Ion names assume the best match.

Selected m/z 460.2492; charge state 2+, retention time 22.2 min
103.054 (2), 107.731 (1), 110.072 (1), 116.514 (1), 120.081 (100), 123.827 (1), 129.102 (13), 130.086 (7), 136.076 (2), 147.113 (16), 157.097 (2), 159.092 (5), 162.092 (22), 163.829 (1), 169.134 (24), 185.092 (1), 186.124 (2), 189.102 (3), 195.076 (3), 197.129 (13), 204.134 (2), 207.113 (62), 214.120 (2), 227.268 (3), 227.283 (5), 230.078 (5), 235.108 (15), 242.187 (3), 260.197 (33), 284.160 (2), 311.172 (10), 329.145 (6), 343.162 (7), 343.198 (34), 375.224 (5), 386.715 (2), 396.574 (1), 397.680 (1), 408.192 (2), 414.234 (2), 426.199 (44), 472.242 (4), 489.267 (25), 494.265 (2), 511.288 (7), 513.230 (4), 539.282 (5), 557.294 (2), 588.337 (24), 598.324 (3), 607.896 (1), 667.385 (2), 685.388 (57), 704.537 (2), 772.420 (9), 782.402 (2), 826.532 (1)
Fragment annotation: y1+ +K at 147.113 | y2+ +L at 260.197 | y3+ +D at 375.224 | y4+ +N at 489.267 | y5+ +V at 588.337 | y6+ +P at 685.388 | y6++ at 343.198 | y7+ +S at 772.420 | y7++ at 386.715 | b2+ +FS at 235.108 | y1-H2O+ at 129.102 | y1-NH3+ at 130.086 | y2-H2O+ at 242.187 | y4-NH3+ at 472.242 | a2+ at 207.113 | int SP-CO at 157.097 | int PV-CO at 169.134 | int SP at 185.092 | int VN-CO at 186.124 | int PV at 197.129 | int VN at 214.120 | int ND at 230.078 | int SPV at 284.160 | int PVN at 311.172 | int VND at 329.145 | int NDL at 343.162 | int PVND at 426.199 | int PVNDL at 539.282 | imm(F) at 120.081
Best candidate: FSPVNDLK, secure
Molecular formula: C42H66N10O13
Monoisotopic mass: 918.4811 Da
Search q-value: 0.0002
Measured neutral mass: 918.484 Da

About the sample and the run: Proteins were subjected to digestion with trypsin. The peptide ions were fragmented by HCD.